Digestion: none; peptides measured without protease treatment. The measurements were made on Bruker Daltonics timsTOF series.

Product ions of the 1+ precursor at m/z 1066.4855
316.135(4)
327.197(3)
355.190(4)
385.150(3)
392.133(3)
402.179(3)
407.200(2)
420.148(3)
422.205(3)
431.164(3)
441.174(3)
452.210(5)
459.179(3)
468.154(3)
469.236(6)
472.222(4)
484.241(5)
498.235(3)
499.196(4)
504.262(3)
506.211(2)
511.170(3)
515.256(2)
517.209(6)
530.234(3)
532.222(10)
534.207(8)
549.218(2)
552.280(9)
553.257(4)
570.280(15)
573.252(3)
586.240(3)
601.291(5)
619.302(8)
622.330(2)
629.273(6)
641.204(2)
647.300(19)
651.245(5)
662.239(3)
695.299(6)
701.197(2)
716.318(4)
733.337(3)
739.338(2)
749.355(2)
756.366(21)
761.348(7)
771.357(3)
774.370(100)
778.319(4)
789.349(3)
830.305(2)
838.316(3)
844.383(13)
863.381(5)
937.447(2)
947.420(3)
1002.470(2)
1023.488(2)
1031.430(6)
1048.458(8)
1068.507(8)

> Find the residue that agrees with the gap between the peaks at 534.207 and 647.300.
For a gap of 113.093, the match is leucine or isoleucine (L/I), with residue mass 113.084.

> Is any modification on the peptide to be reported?
No, none.

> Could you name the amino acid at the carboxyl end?
Tryptophan, symbol W.

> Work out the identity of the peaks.
y7 774.37
y8 +Y 937.45
b5 534.21
b6 +I 647.30
b7 +N 761.35
y3-18 402.18
y4-18 515.26
y5-17 573.25
y7-18 756.37
b4-18 459.18
b6-18 629.27
b8-18 844.38
a6 619.30
a7 733.34
parent-18 1048.46
internal PSGI 355.19
internal PSGIN 469.24
internal PSGINT 570.28

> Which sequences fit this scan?
EYPSGINTW, secure, 99%